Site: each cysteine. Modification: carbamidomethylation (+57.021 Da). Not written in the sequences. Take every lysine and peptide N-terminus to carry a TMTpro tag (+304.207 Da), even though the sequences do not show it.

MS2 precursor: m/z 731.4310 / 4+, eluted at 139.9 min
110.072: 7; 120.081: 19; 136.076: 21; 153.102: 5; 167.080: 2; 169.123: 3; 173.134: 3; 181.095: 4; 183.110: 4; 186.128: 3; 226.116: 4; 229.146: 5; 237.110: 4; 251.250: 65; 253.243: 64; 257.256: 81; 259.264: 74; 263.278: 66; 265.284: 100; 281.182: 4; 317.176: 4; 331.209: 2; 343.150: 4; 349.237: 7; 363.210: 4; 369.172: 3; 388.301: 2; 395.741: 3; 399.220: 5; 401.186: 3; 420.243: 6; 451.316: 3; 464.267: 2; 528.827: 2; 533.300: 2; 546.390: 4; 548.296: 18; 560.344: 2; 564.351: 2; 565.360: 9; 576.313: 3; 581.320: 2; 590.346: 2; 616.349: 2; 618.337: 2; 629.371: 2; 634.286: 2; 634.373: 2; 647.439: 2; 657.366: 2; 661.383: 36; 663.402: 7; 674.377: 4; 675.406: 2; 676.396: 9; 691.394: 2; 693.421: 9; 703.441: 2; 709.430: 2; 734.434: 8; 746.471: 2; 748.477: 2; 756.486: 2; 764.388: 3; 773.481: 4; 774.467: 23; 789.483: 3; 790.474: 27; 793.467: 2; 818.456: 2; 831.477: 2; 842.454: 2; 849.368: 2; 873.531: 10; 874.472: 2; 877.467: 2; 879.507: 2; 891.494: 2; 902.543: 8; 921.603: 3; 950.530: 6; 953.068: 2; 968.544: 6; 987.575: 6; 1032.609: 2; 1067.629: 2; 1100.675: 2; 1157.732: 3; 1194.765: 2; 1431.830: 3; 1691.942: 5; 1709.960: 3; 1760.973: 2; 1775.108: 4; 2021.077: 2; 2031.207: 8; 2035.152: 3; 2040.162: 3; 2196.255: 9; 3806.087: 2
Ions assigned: 451.316 is y1+ +K, 565.360 is y2+ +N, 693.421 is y3+ +Q, 790.474 is y4+ +P, 395.741 is y4++, 1709.960 is y9+, 420.243 is b1+ +D, 548.296 is b2+ +Q, 661.383 is b3+ +L, 774.467 is b4+ +I, 873.531 is b5+ +V, 987.575 is b6+ +N, 1100.675 is b7+ +L, 1775.108 is b10+ +LKE, 675.406 is y3-H2O+, 676.396 is y3-NH3+, 1691.942 is y9-H2O+, 746.471 is a4+
Best candidate: DQLIVNLLKEEQTPQNK
Certainty: 99%
Modified residues: only the fixed ones | Chemical formula: C111[13C]21H223N27[15N]6O39 | Precursor error: -2.0 ppm | Share of listed intensity explained: 20% | Backbone bonds with an ion: 13 of 16 | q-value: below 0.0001 | Measured neutral mass: 2921.695 Da | Order not shown by the fragments: K9-E10, E11-T13

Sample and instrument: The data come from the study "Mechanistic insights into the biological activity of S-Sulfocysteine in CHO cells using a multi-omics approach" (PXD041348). Sample source (organism): Cricetulus griseus. Sample details: run type: fraction series; strain: CHO-K1 GS; material: cells; extract: tryptic peptides, high pH reversed-phase fraction; fraction: fraction 3. The peptides come from proteins digested with trypsin. Instrument of acquisition: timsTOF Pro.